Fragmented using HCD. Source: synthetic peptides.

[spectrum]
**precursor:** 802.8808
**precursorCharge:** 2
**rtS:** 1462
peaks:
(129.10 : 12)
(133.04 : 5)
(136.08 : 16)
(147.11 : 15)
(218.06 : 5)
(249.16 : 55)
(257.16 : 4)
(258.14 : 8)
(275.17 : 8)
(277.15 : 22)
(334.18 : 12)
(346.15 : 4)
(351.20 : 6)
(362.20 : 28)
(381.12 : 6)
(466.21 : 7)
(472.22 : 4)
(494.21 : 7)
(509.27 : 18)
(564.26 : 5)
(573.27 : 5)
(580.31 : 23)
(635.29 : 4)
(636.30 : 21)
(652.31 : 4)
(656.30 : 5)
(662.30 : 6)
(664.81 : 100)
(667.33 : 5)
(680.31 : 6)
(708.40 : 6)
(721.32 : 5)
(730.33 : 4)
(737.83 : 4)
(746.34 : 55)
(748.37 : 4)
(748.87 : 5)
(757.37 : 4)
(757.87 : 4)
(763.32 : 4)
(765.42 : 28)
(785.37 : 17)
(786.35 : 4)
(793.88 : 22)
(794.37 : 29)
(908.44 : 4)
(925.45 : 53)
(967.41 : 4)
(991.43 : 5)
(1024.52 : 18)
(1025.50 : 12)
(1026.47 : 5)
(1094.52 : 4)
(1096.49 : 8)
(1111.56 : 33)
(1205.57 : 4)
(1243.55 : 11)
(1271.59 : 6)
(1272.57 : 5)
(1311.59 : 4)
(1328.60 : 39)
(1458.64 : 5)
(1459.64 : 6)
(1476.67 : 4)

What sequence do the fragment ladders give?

The 2+ precursor at m/z 802.8808 corresponds to a neutral mass of 1603.747 Da.

y fragments, read from the C-terminus, starting with one water and one proton (19.018):
y1 147.11: +128.09 = K
y2 275.17: +128.06 = Q
y3 362.20: +87.03 = S
y4 509.27: +147.07 = F
y5 580.31: +71.04 = A
y6 708.40: +128.09 = K
y7 765.42: +57.02 = G
y8 925.45: +160.03 = C(+57.02)
y9 1024.52: +99.07 = V
y10 1111.56: +87.04 = S
y11 1271.59: +160.03 = C(+57.02)
y12 1328.60: +57.01 = G
The whole peptide (MH+) lies 276.15 above the last y ion, matching a gap that may be L/I + Y (this step gives no order)

b series, read from the N-terminus, starting from a proton (1.007):
b2 277.15: +276.14 = a gap that may be L/I + Y (this step gives no order)
b3 334.18: +57.03 = G
b4 494.21: +160.03 = C(+57.02)
b6 680.31: +186.10 = a gap that may be S + V (this step gives no order)
b ion 1096.49: +416.18 = an open gap
b ion 1458.64: +362.15 = an open gap
Beyond the last b ion, up to the whole peptide (MH+, less water): 128.10 = K

These steps get as far as (276.14 Da)GC[+57.0215]SVC[+57.0215]GKAFSQK, leaving the gaps open.

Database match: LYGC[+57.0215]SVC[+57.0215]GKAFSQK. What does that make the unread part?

276.14 Da is LY, whose residues add up to 276.147.
The whole peptide comes to 1603.749 Da, against 1603.747 measured.

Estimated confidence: 0.99
Identified fragments: 664.81 = y12++, 249.16 = a2, 746.34 = y13++, 925.45 = y8, 1328.60 = y12, 1111.56 = y10, 794.37 = precursor-NH3++, 765.42 = y7, 362.20 = y3, 580.31 = y5, 793.88 = precursor-H2O++, 277.15 = b2, 636.30 = y11++, 1024.52 = y9, 509.27 = y4, 136.08 = immonium Y, 147.11 = y1, 334.18 = b3, 129.10 = y1-H2O, 1096.49 = b10, 275.17 = y2, 258.14 = y2-NH3, 466.21 = a4, 494.21 = b4, 1459.64 = b13 13C, 381.12 = int(YGC[+57.0215]), 662.30 = b6-H2O, 680.31 = b6, 708.40 = y6, 1271.59 = y11, 721.32 = b13-NH3++, 218.06 = int(GC[+57.0215]), 1458.64 = b13, 133.04 = immonium C(cam), 1311.59 = y12-NH3, 908.44 = y8-NH3, 257.16 = y2-H2O, 1094.52 = y10-NH3, 346.15 = int(C[+57.0215]GK), 652.31 = a6, 737.83 = y13-NH3++